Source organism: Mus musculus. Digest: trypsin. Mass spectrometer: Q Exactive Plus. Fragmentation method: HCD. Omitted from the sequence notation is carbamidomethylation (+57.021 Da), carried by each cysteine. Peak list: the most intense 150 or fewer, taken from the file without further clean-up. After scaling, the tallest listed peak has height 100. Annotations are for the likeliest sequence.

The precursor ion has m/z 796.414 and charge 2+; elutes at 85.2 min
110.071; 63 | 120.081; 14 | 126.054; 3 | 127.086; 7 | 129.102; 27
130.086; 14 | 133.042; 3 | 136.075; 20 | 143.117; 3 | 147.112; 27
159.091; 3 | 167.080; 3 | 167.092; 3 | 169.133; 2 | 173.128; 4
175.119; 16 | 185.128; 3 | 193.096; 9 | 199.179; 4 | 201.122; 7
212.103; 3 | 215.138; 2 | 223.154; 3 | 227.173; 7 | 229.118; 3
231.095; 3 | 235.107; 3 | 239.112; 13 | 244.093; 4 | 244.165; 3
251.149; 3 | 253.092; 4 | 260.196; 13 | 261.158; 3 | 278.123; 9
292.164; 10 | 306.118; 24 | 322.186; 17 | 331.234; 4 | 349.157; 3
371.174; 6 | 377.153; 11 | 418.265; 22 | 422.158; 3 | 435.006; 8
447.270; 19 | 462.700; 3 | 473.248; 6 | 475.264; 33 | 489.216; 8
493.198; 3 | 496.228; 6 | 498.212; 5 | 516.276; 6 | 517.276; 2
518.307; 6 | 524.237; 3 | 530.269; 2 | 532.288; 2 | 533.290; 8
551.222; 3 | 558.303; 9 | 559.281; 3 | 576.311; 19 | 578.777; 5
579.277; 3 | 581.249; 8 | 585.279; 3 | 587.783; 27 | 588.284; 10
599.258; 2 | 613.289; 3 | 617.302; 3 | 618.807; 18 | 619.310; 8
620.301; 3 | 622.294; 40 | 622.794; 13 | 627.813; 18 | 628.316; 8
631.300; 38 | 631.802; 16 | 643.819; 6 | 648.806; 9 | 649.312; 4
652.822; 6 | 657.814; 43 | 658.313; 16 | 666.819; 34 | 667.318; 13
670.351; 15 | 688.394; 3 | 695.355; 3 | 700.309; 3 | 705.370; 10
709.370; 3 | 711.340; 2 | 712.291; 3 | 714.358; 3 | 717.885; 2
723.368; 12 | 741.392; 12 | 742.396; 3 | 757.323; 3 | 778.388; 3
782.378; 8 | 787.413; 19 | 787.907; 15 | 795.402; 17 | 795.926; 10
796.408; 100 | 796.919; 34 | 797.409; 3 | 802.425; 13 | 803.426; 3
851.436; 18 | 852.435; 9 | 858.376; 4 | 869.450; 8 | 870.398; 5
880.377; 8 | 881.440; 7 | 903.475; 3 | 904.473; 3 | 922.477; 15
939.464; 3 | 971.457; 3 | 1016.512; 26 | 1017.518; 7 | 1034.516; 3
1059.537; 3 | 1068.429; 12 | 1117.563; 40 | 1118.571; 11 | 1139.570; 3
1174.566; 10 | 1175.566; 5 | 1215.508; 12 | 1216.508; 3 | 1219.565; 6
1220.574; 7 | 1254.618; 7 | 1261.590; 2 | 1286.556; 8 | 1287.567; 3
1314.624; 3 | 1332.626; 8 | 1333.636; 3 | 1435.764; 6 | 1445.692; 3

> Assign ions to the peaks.
110.071 H immonium, 120.081 F immonium, 129.102 y1-H2O, 130.086 y1-NH3, 147.112 y1, 185.128 int(AI), 199.179 int(LI-CO), 223.154 int(IH-CO), 227.173 int(LI), 239.112 int(HT), 251.149 int(IH), 253.092 int(HD), 260.196 y2, 331.234 y3, 418.265 y4, 447.270 a4, 475.264 b4, 530.269 b9²⁺, 533.290 y5, 558.303 b5-H2O, 559.281 y10²⁺, 576.311 b5, 578.777 b10-H2O²⁺, 579.277 b10-H2O²⁺ M+1, 587.783 b10²⁺, 588.284 b10²⁺ M+1, 618.807 y11-H2O²⁺, 619.310 y11-H2O²⁺ M+1, 622.294 b11-H2O²⁺, 622.794 b11-H2O²⁺ M+1, 627.813 y11²⁺, 628.316 y11²⁺ M+1, 631.300 b11²⁺, 631.802 b11²⁺ M+1, 657.814 b12-H2O²⁺, 658.313 b12-H2O²⁺ M+1, 666.819 b12²⁺, 667.318 b12²⁺ M+1, 670.351 y6, 705.370 b6-H2O, 714.358 b13-H2O²⁺, 723.368 b13²⁺, 741.392 y7, 742.396 y7 M+1, 787.413 precursor-H2O²⁺, 796.408 precursor²⁺, 851.436 b7, 852.435 b7 M+1, 869.450 y8, 922.477 b8, 1016.512 y9, 1017.518 y9 M+1, 1059.537 b9, 1117.563 y10, 1118.571 y10 M+1, 1174.566 b10, 1175.566 b10 M+1, 1254.618 y11, 1261.590 b11, 1314.624 b12-H2O, 1332.626 b12, 1333.636 b12 M+1

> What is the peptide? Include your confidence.
#1 (pyro)-QLIHTFQAHDSAIK: very strong

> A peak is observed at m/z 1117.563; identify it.
The peak at m/z 1117.563 is the ion y10, which here means the last 10 residues (TFQAHDSAIK), charge 1+.

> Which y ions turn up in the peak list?
y1, y2, y3, y4, y5, y6, y7, y8, y9, y10 and y11.